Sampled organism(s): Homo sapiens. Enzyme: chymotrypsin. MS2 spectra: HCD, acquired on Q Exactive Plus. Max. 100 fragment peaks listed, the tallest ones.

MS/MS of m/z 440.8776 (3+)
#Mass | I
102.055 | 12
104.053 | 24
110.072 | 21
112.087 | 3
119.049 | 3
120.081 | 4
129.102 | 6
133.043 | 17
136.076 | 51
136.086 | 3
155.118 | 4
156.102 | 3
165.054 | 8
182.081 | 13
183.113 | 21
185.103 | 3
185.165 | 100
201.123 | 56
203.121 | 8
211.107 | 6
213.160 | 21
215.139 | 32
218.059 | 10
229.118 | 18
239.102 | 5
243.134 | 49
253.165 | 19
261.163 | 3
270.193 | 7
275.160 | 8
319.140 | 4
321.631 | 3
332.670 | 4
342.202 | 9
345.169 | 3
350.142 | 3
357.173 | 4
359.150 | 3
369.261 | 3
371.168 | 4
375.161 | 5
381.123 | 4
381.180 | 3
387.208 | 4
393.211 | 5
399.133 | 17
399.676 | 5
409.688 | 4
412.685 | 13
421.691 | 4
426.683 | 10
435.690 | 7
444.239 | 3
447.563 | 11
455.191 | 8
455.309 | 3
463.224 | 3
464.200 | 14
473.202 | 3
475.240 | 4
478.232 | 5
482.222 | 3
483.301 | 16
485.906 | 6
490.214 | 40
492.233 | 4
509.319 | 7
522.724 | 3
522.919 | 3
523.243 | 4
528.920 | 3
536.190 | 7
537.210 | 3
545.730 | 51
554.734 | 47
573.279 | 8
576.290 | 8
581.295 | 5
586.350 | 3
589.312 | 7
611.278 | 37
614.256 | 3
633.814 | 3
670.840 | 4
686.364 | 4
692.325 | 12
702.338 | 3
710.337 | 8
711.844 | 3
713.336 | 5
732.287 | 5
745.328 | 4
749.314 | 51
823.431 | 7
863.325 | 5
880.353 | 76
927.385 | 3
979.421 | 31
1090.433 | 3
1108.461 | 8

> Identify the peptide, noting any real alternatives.
  VLEVMGRHC[+57.0215]GY (prob. 99%)

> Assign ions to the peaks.
y1 = 182.081; y2 = 239.102; y3 = 399.133; y4 = 536.190; y6 = 749.314; y6++ = 375.161; y7 = 880.353; y8 = 979.421; y8++ = 490.214; y9 = 1108.461; y9++ = 554.734; y10++ = 611.278; b2 = 213.160; b3 = 342.202; y3-H2O = 381.123; y6-NH3 = 732.287; y7-NH3 = 863.325; y9-H2O++ = 545.730; a2 = 185.165; int. EV-CO = 201.123; int. EV-H2O = 211.107; int. LE-CO = 215.139; int. C[+57.0215]G = 218.059; int. EV = 229.118; int. LE = 243.134; int. MGR = 345.169; int. VMGR = 444.239; imm. E = 102.055; imm. M = 104.053; imm. H = 110.072; imm. R-NH3 = 112.087; imm. C(cam) = 133.043; imm. Y = 136.076
Another precursor seems to contribute: IRVNMEDLREQTHTRHY/5 at m/z 440.42, with b2 = 270.193; y2 = 319.140; b3 = 369.261; y3 = 475.240; b4 = 483.301; y4 = 576.290